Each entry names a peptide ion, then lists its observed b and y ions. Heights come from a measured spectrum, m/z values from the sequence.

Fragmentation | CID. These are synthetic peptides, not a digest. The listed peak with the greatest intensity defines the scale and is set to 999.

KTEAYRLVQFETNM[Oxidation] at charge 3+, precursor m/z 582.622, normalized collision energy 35
<peaks>
166.053 (I=19) = y1;
180.100 (I=1) = b3++;
230.150 (I=2) = b2;
280.096 (I=33) = y2;
297.150 (I=3) = b5++;
359.193 (I=2) = b3;
375.201 (I=11) = b6++;
381.144 (I=42) = y3;
430.230 (I=3) = b4;
431.743 (I=9) = b7++;
481.277 (I=76) = b8++;
510.186 (I=28) = y4;
577.287 (I=1) = y9++;
593.293 (I=3) = b5;
618.840 (I=85) = b10++;
657.255 (I=32) = y5;
683.362 (I=514) = b11++;
694.337 (I=6) = y11++;
733.886 (I=337) = b12++;
749.394 (I=7) = b6;
758.859 (I=11) = y12++;
785.313 (I=18) = y6;
790.907 (I=999) = b13++;
809.383 (I=61) = y13++;
862.478 (I=2) = b7;
884.382 (I=4) = y7;
961.547 (I=10) = b8;
997.466 (I=4) = y8;
1089.605 (I=2) = b9;
1236.674 (I=1) = b10;
1365.716 (I=1) = b11
</peaks>

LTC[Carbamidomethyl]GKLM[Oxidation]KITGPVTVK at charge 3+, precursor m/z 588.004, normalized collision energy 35
<peaks>
215.139 (I=61) = b2;
223.652 (I=3) = y4++;
246.181 (I=9) = y2;
272.179 (I=7) = y5++;
337.189 (I=3) = b6++;
347.229 (I=21) = y3;
351.213 (I=4) = y7++;
375.170 (I=26) = b3;
407.755 (I=11) = y8++;
410.706 (I=10) = b7++;
432.191 (I=12) = b4;
446.297 (I=10) = y4;
471.803 (I=27) = y9++;
474.754 (I=84) = b8++;
531.296 (I=197) = b9++;
543.350 (I=51) = y5;
545.320 (I=53) = y10++;
560.286 (I=62) = b5;
600.372 (I=76) = y6;
610.331 (I=12) = b11++;
665.910 (I=19) = y12++;
673.370 (I=16) = b6;
694.421 (I=195) = y13++;
701.419 (I=321) = y7;
708.391 (I=21) = b13++;
758.915 (I=37) = b14++;
774.436 (I=999) = y14++;
808.449 (I=64) = b15++;
814.503 (I=104) = y8;
820.406 (I=28) = b7;
824.960 (I=176) = y15++;
942.598 (I=19) = y9;
948.501 (I=55) = b8;
1061.585 (I=5) = b9;
1089.634 (I=3) = y10;
1162.632 (I=1) = b10;
1202.718 (I=1) = y11;
1219.654 (I=1) = b11
</peaks>

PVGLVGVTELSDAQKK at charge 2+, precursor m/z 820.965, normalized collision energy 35
<peaks>
254.150 (I=71) = b3;
275.208 (I=14) = y2;
367.234 (I=196) = b4;
403.266 (I=17) = y3;
466.302 (I=188) = b5;
474.303 (I=174) = y4;
510.272 (I=10) = y9++;
523.324 (I=119) = b6;
559.806 (I=6) = y10++;
588.317 (I=20) = y11++;
589.330 (I=90) = y5;
622.392 (I=160) = b7;
637.851 (I=39) = y12++;
676.362 (I=169) = y6;
694.393 (I=43) = y13++;
722.904 (I=674) = y14++;
723.440 (I=674) = b8;
747.912 (I=26) = b15++;
772.438 (I=84) = y15++;
789.446 (I=237) = y7;
852.483 (I=58) = b9;
918.489 (I=227) = y8;
965.567 (I=84) = b10;
1019.537 (I=668) = y9;
1052.599 (I=44) = b11;
1118.605 (I=177) = y10;
1167.626 (I=169) = b12;
1175.627 (I=999) = y11;
1238.663 (I=24) = b13;
1274.695 (I=417) = y12;
1366.721 (I=59) = b14;
1387.779 (I=20) = y13;
1444.801 (I=77) = y14;
1494.816 (I=48) = b15;
1543.869 (I=2) = y15
</peaks>

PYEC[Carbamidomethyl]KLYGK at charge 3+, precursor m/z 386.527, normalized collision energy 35
<peaks>
147.113 (I=73) = y1;
184.102 (I=1) = y3++;
204.134 (I=140) = y2;
240.644 (I=148) = y4++;
261.123 (I=243) = b2;
304.692 (I=41) = y5++;
339.649 (I=98) = b5++;
367.198 (I=582) = y3;
390.166 (I=83) = b3;
396.191 (I=98) = b6++;
449.229 (I=193) = y7++;
477.723 (I=60) = b7++;
480.282 (I=430) = y4;
506.234 (I=59) = b8++;
530.760 (I=999) = y8++;
550.197 (I=136) = b4;
608.377 (I=30) = y5;
678.292 (I=133) = b5;
768.407 (I=74) = y6;
791.376 (I=13) = b6;
897.450 (I=9) = y7;
954.439 (I=1) = b7
</peaks>

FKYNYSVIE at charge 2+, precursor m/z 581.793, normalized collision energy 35
<peaks>
261.145 (I=526) = y2;
276.171 (I=140) = b2;
277.142 (I=15) = b4++;
360.213 (I=32) = y3;
402.190 (I=5) = b6++;
439.234 (I=27) = b3;
447.245 (I=245) = y4;
451.724 (I=113) = b7++;
508.258 (I=371) = y8++;
508.266 (I=371) = b8++;
553.277 (I=91) = b4;
610.308 (I=99) = y5;
716.340 (I=322) = b5;
724.351 (I=33) = y6;
803.372 (I=70) = b6;
887.415 (I=177) = y7;
902.441 (I=999) = b7;
1015.509 (I=818) = y8;
1015.525 (I=818) = b8
</peaks>

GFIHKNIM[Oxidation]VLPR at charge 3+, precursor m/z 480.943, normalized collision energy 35
<peaks>
175.119 (I=25) = y1;
193.132 (I=1) = y3++;
205.097 (I=143) = b2;
228.124 (I=4) = b4++;
272.172 (I=126) = y2;
292.171 (I=2) = b5++;
316.183 (I=26) = y5++;
318.181 (I=50) = b3;
372.725 (I=74) = y6++;
385.256 (I=153) = y3;
405.735 (I=102) = b7++;
429.747 (I=19) = y7++;
455.240 (I=123) = b4;
484.324 (I=46) = y4;
493.794 (I=438) = y8++;
528.787 (I=74) = b9++;
562.324 (I=999) = y9++;
583.335 (I=58) = b5;
585.329 (I=46) = b10++;
618.866 (I=614) = y10++;
631.360 (I=136) = y5;
692.400 (I=4) = y11++;
697.378 (I=34) = b6;
744.444 (I=31) = y6;
810.462 (I=25) = b7;
858.487 (I=74) = y7;
957.497 (I=4) = b8;
986.582 (I=18) = y8;
1056.566 (I=1) = b9;
1123.641 (I=1) = y9
</peaks>

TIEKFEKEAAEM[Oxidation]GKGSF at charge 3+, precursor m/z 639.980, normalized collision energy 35
<peaks>
215.139 (I=59) = b2;
236.642 (I=5) = b4++;
248.132 (I=1) = y5++;
253.118 (I=17) = y2;
310.140 (I=11) = y3;
310.176 (I=11) = b5++;
321.649 (I=13) = y6++;
344.182 (I=33) = b3;
374.697 (I=3) = b6++;
386.171 (I=16) = y7++;
421.689 (I=19) = y8++;
438.235 (I=17) = y4;
457.208 (I=402) = y9++;
472.277 (I=24) = b4;
495.256 (I=122) = y5;
503.266 (I=34) = b8++;
521.729 (I=22) = y10++;
538.785 (I=66) = b9++;
574.303 (I=149) = b10++;
585.777 (I=999) = y11++;
619.345 (I=711) = b5;
642.292 (I=12) = y6;
650.298 (I=29) = y12++;
712.342 (I=95) = b12++;
723.832 (I=395) = y13++;
740.853 (I=56) = b13++;
748.388 (I=356) = b6;
771.334 (I=95) = y7;
787.880 (I=153) = y14++;
804.901 (I=395) = b14++;
833.411 (I=62) = b15++;
842.371 (I=150) = y8;
852.401 (I=646) = y15++;
876.483 (I=120) = b7;
876.927 (I=120) = b16++;
908.943 (I=8) = y16++;
913.408 (I=111) = y9;
1005.525 (I=19) = b8;
1042.451 (I=34) = y10;
1076.562 (I=18) = b9;
1147.599 (I=20) = b10;
1170.546 (I=14) = y11;
1276.642 (I=10) = b11;
1299.589 (I=2) = y12;
1423.677 (I=1) = b12;
1446.657 (I=4) = y13
</peaks>